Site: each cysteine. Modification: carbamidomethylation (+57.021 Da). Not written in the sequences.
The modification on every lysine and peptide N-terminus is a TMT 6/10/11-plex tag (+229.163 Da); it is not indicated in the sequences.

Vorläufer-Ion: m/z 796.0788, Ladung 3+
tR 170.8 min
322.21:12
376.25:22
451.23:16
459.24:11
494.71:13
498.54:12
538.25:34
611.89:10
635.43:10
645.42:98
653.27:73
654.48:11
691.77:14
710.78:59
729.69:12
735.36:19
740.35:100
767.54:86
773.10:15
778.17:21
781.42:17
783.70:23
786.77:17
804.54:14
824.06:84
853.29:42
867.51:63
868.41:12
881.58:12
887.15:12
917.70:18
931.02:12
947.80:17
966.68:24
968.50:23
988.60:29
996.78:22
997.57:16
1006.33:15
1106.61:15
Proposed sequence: GGSLFLLADEGMLLSDSEFR 99%
Modified residues: only the fixed ones | Molecular formula: C103[13C]4H169N24[15N]O34S | Calculated monoisotopic mass: 2385.2089 Da | Mass error: +2.4 ppm | Intensity explained: 69% | Protein's organism: Paratrimastix pyriformis | Neutral mass: 2385.215 Da
Annotated peaks:
- y2, 322.21
- y3, 451.23
- y4, 538.25
- b11^2, 645.42
- y5, 653.27
- b12^2, 710.78
- y13^2, 735.36
- y6, 740.35
- b13^2, 767.54
- b6, 804.54
- b14^2, 824.06
- y7, 853.29
- b15^2, 867.51
- b7, 917.70
- b17^2, 968.50
- b8, 988.60
- b19^2, 1106.61

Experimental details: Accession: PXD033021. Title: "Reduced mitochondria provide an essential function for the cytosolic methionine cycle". The origin of the sample is Paratrimastix pyriformis. Conditions of this sample: material: cells; tmt channels: differential centrifugation subcellular fractions (LOPIT). Proteins were cut into peptides with trypsin. Tandem mass spectra were obtained on Orbitrap Fusion by means of CID fragmentation. Low-resolution MS/MS; allow 0.5 m/z on fragment masses.